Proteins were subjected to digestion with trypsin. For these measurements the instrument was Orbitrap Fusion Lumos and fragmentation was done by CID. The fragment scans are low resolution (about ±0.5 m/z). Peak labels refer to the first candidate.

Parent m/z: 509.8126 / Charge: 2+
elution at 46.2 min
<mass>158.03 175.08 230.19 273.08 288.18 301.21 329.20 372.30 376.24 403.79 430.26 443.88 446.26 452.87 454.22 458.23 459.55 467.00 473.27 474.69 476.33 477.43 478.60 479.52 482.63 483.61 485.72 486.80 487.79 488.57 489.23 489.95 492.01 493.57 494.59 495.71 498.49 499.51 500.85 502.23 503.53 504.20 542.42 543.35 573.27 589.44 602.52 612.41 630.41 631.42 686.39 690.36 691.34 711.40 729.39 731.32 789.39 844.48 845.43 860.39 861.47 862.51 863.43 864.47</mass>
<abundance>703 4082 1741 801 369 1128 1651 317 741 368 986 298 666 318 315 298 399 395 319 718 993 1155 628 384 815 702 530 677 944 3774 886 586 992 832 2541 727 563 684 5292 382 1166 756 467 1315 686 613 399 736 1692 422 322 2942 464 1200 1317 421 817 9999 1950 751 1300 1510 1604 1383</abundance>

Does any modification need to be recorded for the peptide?
Yes: a TMT 6/10/11-plex tag on the N-terminus.

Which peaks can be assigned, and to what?
| m/z | ion |
|---|---|
| 175.08 | y1 |
| 476.33 | y4 |
| 589.44 | y5 |
| 690.36 | y6 |
| 329.20 | b1 |
| 430.26 | b2 |
| 543.35 | b3 |
| 630.41 | b4 |
| 729.39 | b5 |
| 844.48 | b6 |
| 158.03 | y1-NH3 |
| 273.08 | y2-NH3 |
| 458.23 | y4-H2O |
| 612.41 | b4-H2O |
| 711.40 | b5-H2O |
| 301.21 | a1 |
| 500.85 | p-H2O++ |
| 631.42 | b4 isotope |
| 691.34 | y6 isotope |
| 845.43 | b6 isotope |

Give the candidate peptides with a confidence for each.
(tmt)-VTISVDR
Posterior probability: 0.99
Not ruled out: none

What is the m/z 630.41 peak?
m/z 630.41, ion b4, the first 4 residues (VTIS), charge 1+.